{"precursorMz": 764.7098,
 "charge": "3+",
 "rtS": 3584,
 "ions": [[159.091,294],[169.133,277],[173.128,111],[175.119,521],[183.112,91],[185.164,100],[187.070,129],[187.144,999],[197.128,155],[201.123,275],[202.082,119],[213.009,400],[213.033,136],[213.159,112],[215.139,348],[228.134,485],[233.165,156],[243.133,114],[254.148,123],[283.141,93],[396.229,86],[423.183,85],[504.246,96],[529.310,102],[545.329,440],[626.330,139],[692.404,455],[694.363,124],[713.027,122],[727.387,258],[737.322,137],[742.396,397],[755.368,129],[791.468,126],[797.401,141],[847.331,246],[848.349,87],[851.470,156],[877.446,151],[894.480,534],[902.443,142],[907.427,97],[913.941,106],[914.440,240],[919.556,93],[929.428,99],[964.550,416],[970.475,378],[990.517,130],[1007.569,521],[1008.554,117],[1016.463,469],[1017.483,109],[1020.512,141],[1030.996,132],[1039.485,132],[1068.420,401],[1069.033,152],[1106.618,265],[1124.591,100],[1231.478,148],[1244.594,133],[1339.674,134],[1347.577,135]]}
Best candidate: TLFNSDIEKDISSDTSGH(+57.02)LR (long shot, 35%)
Observed mass: 2291.108 Da
Marked peaks:
ion	m/z
y1	175.119
a2	187.144
b2-H2O	197.128
b2	215.139
y5	626.330
y6	727.387
b8-H2O	902.443
y8	929.428
y9	1016.463
y18-NH3++	1030.996
y18++	1039.485
y11	1244.594

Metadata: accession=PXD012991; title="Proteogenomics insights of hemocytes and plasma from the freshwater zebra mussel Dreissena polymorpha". Biological source: Dreissena polymorpha. Digestion of the proteins employed trypsin. Which instrument? Q Exactive.